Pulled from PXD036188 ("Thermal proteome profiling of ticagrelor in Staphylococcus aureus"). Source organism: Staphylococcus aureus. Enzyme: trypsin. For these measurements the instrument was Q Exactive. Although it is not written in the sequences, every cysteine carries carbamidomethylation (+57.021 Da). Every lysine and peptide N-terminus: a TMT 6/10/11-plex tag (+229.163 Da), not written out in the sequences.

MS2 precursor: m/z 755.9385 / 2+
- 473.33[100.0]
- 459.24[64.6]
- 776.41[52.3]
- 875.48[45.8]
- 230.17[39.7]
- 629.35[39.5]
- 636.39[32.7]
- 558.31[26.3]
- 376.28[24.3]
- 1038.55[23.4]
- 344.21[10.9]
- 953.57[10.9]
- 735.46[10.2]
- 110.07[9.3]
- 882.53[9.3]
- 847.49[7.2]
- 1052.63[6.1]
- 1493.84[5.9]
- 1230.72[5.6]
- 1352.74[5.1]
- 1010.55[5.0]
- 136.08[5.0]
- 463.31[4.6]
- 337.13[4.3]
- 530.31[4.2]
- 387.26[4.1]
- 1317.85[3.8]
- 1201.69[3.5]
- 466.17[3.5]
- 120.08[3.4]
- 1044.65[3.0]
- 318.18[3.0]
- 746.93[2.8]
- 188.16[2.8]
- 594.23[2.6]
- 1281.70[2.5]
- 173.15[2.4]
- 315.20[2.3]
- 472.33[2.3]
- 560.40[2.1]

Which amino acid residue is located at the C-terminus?
Lysine, i.e. K.

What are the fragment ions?
120.08 (immonium F), 136.08 (immonium Y), 230.17 (whole tag), 318.18 (internal-VAF), 344.21 (b1), 376.28 (y1), 459.24 (b2), 473.33 (y2), 530.31 (a3), 558.31 (b3), 629.35 (b4), 636.39 (y3), 735.46 (y4), 746.93 (precursor-H2O²⁺), 776.41 (b5), 847.49 (a6), 875.48 (b6), 882.53 (y5), 953.57 (y6), 1010.55 (a7), 1038.55 (b7), 1052.63 (y7)

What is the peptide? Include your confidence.
NDVAFVYPK, probability 99%

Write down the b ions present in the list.
b1, b2, b3, b4, b5, b6 and b7.

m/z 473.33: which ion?
At m/z 473.33: y2, corresponding to the last 2 residues (PK), charge 1+.